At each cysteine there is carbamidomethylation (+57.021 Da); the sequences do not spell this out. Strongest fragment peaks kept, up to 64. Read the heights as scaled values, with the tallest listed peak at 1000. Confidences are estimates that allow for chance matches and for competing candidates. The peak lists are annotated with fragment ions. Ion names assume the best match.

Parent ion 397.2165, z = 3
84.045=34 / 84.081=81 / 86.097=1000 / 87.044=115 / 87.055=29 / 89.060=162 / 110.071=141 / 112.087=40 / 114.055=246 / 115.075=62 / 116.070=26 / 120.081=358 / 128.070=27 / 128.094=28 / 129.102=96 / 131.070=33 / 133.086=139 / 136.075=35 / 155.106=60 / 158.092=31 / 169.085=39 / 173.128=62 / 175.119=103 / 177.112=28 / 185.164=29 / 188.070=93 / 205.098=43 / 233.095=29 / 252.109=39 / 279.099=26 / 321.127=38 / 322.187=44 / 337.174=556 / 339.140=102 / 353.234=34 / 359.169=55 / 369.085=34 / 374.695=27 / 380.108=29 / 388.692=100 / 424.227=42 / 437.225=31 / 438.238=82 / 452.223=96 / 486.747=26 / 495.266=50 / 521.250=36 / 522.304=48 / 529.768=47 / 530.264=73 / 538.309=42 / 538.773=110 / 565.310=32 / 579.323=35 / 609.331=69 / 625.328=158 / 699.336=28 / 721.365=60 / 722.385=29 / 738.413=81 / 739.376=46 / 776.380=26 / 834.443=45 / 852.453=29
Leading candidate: unknown

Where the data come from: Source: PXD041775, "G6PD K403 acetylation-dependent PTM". The sample derives from Homo sapiens. Cleavage enzyme: trypsin. Instrument used: Q Exactive. Fragmentation used: HCD.